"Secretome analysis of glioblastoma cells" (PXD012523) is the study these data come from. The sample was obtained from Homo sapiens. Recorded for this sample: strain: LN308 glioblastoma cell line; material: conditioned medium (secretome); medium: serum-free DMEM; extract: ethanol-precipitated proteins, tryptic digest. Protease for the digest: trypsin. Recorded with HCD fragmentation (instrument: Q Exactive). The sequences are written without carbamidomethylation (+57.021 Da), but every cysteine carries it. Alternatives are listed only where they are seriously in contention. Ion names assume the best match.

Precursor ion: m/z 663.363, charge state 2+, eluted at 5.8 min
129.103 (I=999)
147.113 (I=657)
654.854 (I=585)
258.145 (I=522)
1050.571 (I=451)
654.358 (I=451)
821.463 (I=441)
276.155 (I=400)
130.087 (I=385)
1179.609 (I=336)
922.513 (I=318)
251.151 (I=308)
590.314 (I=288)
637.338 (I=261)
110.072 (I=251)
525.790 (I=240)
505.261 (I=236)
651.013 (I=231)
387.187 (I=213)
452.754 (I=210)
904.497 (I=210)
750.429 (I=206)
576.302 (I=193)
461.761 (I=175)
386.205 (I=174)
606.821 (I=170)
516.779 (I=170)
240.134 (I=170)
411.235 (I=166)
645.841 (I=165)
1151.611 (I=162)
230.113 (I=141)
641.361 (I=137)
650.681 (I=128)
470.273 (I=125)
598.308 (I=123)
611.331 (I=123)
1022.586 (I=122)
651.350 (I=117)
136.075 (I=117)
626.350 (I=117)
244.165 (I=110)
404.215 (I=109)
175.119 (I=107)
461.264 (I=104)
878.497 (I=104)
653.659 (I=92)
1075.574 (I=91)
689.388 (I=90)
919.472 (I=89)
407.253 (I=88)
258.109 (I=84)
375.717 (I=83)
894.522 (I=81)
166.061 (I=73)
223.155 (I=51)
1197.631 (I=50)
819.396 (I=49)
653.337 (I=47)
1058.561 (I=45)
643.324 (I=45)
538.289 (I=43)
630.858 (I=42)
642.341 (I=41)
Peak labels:
ion	m/z
y1	147.113
y2	276.155
y3	404.215
y4	505.261
y5	576.302
y6	689.388
y8	919.472
y9	1075.574
y9²⁺	538.289
y10²⁺	606.821
b2	251.151
b3	407.253
b5	637.338
b6	750.429
b6²⁺	375.717
b7	821.463
b7²⁺	411.235
b8	922.513
b8²⁺	461.761
b9	1050.571
b9²⁺	525.790
b10	1179.609
b10²⁺	590.314
y1-H2O	129.103
y1-NH3	130.087
y2-H2O	258.145
y3-H2O	386.205
y3-NH3	387.187
y9-NH3	1058.561
y10-NH3²⁺	598.308
b8-H2O	904.497
b8-H2O²⁺	452.754
b9-H2O²⁺	516.779
a2	223.155
a8	894.522
a10	1151.611
prec-H2O²⁺	654.358
prec-NH3²⁺	654.854
int. TQ	230.113
int. QE	258.109
immonium H	110.072
Ranking:
  LHRTELATQEK (prob. 0.99)
PTMs: none
Elemental formula: C56H96N18O19
Calculated mass: 1324.7099 Da
Share of listed intensity explained: 81%
Bonds covered: 9 of 10
Source protein: Plectin (PLEC, Q15149)
Position in protein: 2554-2564
Taxon: Homo sapiens
Order not shown by the fragments: T4-E5